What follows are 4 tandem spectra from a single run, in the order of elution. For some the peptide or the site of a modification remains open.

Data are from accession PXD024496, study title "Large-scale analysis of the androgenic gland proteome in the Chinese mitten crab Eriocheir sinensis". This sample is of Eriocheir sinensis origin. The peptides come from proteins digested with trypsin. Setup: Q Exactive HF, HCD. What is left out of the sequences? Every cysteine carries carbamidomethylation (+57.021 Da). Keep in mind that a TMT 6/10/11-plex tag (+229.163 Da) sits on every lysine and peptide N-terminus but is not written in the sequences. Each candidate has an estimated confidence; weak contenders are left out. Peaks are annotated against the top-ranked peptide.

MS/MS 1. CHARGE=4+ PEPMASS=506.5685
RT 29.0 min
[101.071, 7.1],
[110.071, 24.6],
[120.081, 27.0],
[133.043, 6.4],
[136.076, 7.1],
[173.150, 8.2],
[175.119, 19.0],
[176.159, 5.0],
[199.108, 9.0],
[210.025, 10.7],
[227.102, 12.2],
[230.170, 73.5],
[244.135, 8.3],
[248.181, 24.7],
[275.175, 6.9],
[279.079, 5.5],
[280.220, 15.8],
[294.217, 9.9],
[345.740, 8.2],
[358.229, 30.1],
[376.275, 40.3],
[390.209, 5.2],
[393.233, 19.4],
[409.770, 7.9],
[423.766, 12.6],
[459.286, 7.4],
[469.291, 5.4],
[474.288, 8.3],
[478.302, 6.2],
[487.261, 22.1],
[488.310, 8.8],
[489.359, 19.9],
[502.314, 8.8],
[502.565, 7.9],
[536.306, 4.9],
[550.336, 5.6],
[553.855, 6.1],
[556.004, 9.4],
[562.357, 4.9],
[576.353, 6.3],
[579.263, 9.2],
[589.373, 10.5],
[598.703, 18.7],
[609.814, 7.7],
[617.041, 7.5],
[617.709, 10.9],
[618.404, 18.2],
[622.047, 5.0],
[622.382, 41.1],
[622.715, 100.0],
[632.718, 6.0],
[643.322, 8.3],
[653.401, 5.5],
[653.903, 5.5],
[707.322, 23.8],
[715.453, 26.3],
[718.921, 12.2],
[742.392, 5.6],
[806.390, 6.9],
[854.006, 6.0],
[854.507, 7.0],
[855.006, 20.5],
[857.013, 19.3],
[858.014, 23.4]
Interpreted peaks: 376.28 y1, 618.40 y3, 553.86 y5²⁺, 589.37 y6²⁺, 653.40 y7²⁺, 718.92 y8²⁺, 294.22 b1²⁺, 423.77 b3²⁺, 459.29 b4²⁺, 469.29 b6³⁺, 502.31 p-NH3⁴⁺, 101.07 immonium Q, 230.17 tag ion, 502.57 p-NH3⁴⁺ iso1, 653.90 y7²⁺ iso1
Peptide: KMQAMKLEK [0.80]

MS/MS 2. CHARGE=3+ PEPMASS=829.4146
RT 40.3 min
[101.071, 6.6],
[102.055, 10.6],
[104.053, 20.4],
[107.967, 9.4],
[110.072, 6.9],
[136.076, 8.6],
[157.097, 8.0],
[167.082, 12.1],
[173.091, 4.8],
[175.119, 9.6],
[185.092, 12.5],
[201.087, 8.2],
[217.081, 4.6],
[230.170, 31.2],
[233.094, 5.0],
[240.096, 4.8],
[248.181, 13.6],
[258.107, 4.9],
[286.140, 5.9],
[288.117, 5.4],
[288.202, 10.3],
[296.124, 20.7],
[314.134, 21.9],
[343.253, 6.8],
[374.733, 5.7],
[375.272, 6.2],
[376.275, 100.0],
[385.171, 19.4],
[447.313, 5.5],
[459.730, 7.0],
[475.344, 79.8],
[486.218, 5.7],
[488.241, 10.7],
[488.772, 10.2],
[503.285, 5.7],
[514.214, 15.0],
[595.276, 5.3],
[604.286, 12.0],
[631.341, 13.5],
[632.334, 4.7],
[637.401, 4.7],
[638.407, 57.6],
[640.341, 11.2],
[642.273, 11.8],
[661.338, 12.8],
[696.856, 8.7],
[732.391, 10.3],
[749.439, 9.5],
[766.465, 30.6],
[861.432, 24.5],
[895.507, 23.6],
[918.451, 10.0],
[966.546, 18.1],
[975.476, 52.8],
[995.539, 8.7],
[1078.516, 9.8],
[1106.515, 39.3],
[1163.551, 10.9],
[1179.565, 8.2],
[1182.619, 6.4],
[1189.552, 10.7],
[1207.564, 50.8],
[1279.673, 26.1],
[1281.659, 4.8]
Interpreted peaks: 376.28 y1, 475.34 y2, 638.41 y3, 766.47 y4, 895.51 y5, 966.55 y6, 1182.62 y8, 1279.67 y9, 640.34 y9²⁺, 343.25 b1, 503.29 b2, 631.34 b3, 732.39 b4, 861.43 b5, 918.45 b6, 975.48 b7, 1106.52 b8, 1207.56 b9, 749.44 y4-NH3, 1189.55 b9-H2O, 1078.52 a8, 1179.57 a9, 157.10 int. PS-CO, 167.08 int. PS-H2O, 173.09 int. EA-CO, 185.09 int. PS, 201.09 int. EA, 217.08 int. SE, 233.09 int. MT, 240.10 int. EQ-H2O, 258.11 int. EQ, 286.14 int. TPS, 288.12 int. TEG, 296.12 int. PSE-H2O, 314.13 int. PSE, 385.17 int. PSEA, 514.21 int. PSEAE, 642.27 int. PSEAEQ, 101.07 immonium Q, 102.06 immonium E, 104.05 immonium M, 136.08 immonium Y, 230.17 tag ion
Peptide: ICQTEGGMTPSEAEQYVK [0.99]
Molecular formula: C100[13C]8H174N24[15N]2O36S2; Share of listed intensity explained: 83%

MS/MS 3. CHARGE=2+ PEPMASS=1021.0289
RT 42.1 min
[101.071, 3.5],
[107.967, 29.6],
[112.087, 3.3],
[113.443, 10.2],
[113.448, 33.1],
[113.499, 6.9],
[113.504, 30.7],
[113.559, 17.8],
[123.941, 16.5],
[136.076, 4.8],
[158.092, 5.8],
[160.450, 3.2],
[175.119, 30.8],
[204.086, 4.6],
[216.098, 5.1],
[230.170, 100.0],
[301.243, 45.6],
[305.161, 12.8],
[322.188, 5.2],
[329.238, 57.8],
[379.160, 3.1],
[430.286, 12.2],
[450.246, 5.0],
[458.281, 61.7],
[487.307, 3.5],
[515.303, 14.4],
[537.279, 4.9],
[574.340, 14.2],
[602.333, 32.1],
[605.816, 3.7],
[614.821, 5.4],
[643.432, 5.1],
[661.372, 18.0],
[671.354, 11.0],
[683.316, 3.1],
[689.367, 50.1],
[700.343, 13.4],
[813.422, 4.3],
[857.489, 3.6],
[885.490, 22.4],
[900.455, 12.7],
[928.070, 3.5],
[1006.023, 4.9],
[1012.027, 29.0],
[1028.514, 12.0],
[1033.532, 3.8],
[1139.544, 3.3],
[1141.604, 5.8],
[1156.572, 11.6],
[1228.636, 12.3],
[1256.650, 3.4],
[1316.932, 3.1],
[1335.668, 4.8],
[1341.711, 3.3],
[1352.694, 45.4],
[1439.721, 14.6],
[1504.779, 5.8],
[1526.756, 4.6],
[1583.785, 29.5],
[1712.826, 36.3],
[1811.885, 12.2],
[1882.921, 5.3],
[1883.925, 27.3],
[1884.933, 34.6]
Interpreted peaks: 175.12 y1, 322.19 y2, 450.25 y3, 537.28 y4, 700.34 y5, 813.42 y6, 900.46 y7, 1028.51 y8, 1156.57 y9, 1352.69 y11, 1439.72 y12, 1526.76 y13, 1583.79 y14, 1712.83 y15, 329.24 b1, 458.28 b2, 515.30 b3, 602.33 b4, 689.37 b5, 885.49 b7, 1141.60 b9, 1228.64 b10, 1341.71 b11, 1504.78 b12, 158.09 y1-NH3, 305.16 y2-NH3, 683.32 y5-NH3, 1139.54 y9-NH3, 1335.67 y11-NH3, 671.35 b5-H2O, 301.24 a1, 430.29 a2, 487.31 a3, 574.34 a4, 661.37 a5, 857.49 a7, 1012.03 p-H2O²⁺, 216.10 int. QS, 379.16 int. YSQ, 101.07 immonium Q, 112.09 immonium R-NH3, 136.08 immonium Y, 230.17 tag ion
Peptide: VEGSSPVQQSLYSQFR [0.99]
Molecular formula: C87[13C]4H142N23[15N]O29; Share of listed intensity explained: 75%

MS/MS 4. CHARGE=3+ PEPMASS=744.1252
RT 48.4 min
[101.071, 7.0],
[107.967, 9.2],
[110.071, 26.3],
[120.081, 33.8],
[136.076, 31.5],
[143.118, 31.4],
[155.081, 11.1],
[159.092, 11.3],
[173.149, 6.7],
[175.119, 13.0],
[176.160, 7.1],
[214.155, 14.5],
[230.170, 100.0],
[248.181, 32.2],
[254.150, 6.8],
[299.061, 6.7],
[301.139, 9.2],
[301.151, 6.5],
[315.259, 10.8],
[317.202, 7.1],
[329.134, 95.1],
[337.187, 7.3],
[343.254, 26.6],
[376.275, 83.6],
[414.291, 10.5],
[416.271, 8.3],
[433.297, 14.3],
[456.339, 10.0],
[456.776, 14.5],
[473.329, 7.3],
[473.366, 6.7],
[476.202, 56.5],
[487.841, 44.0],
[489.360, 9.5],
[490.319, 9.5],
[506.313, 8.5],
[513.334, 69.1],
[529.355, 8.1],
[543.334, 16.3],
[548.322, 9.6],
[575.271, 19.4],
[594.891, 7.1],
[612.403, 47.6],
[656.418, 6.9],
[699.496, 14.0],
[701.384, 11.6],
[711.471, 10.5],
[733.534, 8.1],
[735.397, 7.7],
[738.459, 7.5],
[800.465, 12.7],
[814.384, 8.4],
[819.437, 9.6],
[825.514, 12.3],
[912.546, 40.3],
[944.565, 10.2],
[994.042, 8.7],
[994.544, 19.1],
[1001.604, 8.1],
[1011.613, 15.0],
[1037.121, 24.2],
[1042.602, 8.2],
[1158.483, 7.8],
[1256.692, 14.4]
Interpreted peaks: 376.28 y1, 733.53 y2, 487.84 y4²⁺, 594.89 y6²⁺, 944.57 y13²⁺, 343.25 b1, 414.29 b2, 543.33 b3, 656.42 b4, 800.47 b6, 1042.60 b8, 1256.69 b10, 315.26 a1, 101.07 immonium Q, 230.17 tag ion
Peptide: LAELSGIEVDQIKK [0.99]
Molecular formula: C92[13C]12H179N20[15N]3O29; Share of listed intensity explained: 30%